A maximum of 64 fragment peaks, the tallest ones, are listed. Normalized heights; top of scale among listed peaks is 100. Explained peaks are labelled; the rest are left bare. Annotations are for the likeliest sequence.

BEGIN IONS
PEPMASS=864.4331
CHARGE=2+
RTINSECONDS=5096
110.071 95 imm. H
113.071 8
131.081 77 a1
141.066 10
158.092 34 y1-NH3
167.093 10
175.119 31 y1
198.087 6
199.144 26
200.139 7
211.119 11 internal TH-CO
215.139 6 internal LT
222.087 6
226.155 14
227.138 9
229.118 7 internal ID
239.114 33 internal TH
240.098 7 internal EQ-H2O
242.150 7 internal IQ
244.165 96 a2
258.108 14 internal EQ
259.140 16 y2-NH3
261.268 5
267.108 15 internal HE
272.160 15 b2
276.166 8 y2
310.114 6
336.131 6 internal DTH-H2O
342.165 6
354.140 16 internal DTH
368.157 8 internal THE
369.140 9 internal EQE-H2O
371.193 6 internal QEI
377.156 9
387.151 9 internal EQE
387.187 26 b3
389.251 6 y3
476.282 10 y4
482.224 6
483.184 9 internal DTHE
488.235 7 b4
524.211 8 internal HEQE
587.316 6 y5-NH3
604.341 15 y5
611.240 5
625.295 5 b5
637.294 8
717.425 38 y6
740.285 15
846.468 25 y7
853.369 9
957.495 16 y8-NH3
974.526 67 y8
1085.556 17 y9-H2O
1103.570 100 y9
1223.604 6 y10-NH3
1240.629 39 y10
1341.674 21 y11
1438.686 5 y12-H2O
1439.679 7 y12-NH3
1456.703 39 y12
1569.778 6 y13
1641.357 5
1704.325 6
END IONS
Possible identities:
- [+57.0215]-TIDTHEQEIQSLTR, fairly high, 85%
- something else, very low, 15%
Mods: carbamidomethylation on the N-terminus
Molecular formula: C71H118N22O28
Calculated monoisotopic mass: 1726.8486 Da
Mass error: +1.8 ppm
Intensity explained: 85%
Bond coverage: 13 of 13
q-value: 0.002
Organism: Mytilus galloprovincialis
Precursor neutral mass: 1726.852 Da
Order taken from the database: none

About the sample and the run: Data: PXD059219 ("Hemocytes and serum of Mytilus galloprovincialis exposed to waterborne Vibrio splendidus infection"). organism=Mytilus galloprovincialis. Sample details: run type: fraction series; material: hemocytes; tmt mix: 5 control and 5 Vibrio splendidus infected pools; fraction: high pH fraction 1. enzyme=trypsin. What were the spectra measured on? LTQ Orbitrap Elite.